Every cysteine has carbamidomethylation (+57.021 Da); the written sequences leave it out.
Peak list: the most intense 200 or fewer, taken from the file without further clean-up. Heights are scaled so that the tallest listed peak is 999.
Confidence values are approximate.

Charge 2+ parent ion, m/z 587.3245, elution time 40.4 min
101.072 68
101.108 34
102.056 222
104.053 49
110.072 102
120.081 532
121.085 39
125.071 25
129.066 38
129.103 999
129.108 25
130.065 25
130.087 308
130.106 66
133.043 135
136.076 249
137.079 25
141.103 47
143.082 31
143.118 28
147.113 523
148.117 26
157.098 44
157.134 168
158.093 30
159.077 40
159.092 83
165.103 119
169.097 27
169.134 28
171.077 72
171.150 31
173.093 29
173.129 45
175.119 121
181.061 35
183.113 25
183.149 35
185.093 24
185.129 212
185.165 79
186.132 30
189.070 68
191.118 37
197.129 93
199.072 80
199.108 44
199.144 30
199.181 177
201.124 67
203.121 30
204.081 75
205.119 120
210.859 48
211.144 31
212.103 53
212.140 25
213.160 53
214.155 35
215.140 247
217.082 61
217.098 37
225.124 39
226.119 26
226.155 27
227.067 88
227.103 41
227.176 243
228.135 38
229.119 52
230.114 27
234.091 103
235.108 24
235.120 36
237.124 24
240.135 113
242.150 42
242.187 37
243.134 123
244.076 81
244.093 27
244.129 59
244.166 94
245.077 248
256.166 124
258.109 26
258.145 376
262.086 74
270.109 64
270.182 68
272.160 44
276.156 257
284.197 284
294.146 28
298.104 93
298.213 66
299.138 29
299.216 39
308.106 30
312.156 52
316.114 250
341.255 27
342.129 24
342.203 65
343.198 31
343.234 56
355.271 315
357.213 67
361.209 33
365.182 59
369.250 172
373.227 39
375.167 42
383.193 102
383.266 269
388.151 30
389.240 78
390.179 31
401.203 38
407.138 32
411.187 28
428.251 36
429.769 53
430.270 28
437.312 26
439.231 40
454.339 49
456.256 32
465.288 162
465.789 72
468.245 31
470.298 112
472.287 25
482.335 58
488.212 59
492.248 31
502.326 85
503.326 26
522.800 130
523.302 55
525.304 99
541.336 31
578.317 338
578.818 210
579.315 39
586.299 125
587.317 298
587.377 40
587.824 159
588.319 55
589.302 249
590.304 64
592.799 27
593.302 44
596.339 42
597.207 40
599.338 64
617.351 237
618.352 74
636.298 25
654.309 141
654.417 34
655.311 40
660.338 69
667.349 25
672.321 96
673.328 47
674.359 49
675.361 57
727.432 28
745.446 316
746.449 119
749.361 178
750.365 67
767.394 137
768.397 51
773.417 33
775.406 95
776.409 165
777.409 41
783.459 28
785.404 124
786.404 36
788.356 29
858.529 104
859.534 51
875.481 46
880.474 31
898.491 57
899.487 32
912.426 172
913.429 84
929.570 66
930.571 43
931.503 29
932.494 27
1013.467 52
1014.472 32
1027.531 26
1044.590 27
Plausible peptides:
  EDALKDLIEK (high, 99%)
Theoretical neutral mass: 1172.6289 Da
Explained intensity: 40%
Bonds covered: 9 of 9
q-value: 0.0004
Source protein: Endoplasmin-like (LOC116304863, A0A6P8IX34)
Residues: 661-670
Neutral mass: 1172.634 Da
Order not fixed by the main ion series: none
Peak identities:
101.108	imm. K
102.056	a1
129.103	y1-H2O
130.087	y1-NH3
147.113	y1
148.117	y1 iso1
217.082	a2
227.067	b2-H2O
245.077	b2
258.145	y2-H2O
276.156	y2
298.104	b3-H2O
316.114	b3
342.203	internal-DLI
357.213	internal-LKD
373.227	y6 2+
389.240	y3
411.187	b4-H2O
428.251	internal-DALK
429.769	y7 2+
430.270	y7 2+ iso1
465.288	y8 2+
465.789	y8 2+ iso1
470.298	internal-LKDL
502.326	y4
503.326	y4 iso1
522.800	y9 2+
523.302	y9 2+ iso1
578.317	precursor-H2O 2+
578.818	precursor-H2O 2+ iso1
579.315	precursor-H2O 2+ iso2
599.338	y5-H2O
617.351	y5
618.352	y5 iso1
654.309	b6-H2O
655.311	b6-H2O iso1
672.321	b6
673.328	b6 iso1
727.432	y6-H2O
745.446	y6
746.449	y6 iso1
767.394	b7-H2O
768.397	b7-H2O iso1
785.404	b7
786.404	b7 iso1
858.529	y7
859.534	y7 iso1
880.474	b8-H2O
898.491	b8
899.487	b8 iso1
929.570	y8
930.571	y8 iso1
1027.531	b9
1044.590	y9

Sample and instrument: Species sampled: Actinia fragacea. Recorded for this sample: extract: SDT buffer protein extract, trypsin digest. Proteolytic enzyme: trypsin. Setup: Q Exactive HF, HCD.